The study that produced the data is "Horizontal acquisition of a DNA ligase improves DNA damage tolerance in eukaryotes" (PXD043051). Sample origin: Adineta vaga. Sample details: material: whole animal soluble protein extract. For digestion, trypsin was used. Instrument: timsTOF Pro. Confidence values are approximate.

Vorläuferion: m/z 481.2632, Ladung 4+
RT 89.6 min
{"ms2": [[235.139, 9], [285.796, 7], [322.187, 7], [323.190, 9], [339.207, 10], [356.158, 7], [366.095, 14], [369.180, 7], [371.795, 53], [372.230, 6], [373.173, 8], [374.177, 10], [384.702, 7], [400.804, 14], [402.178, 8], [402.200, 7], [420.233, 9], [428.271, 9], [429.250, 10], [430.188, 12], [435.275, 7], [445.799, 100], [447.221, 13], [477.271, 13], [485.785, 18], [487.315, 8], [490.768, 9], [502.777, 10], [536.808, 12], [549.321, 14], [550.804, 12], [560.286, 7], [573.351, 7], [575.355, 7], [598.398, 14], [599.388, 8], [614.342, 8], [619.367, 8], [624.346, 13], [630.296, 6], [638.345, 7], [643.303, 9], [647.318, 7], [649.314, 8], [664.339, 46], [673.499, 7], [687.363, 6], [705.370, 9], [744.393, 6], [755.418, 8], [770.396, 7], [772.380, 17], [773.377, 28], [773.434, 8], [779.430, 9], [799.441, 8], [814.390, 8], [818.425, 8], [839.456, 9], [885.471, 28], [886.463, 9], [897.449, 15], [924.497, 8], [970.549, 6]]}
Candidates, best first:
* DKEGKDVLLFIDNIFR (99%)
Monoisotopic mass: 1921.0309 Da
Precursor mass error: -3.7 ppm
Intensity explained: 24%
Cleavages seen: 9 of 15
Measured neutral mass: 1921.024 Da
Order not shown by the fragments: D1-E3, K5-V7, F10-I11, F15-R16
Annotated peaks:
* 322.187 = y2
* 373.173 = b3
* 402.200 = a4
* 420.233 = b11³⁺
* 430.188 = b4
* 435.275 = y3
* 490.768 = b9-H2O²⁺
* 549.321 = y4
* 647.318 = y5-NH3
* 664.339 = y5
* 687.363 = b12²⁺
* 744.393 = b13²⁺
* 772.380 = b7
* 885.471 = b8
* 924.497 = y7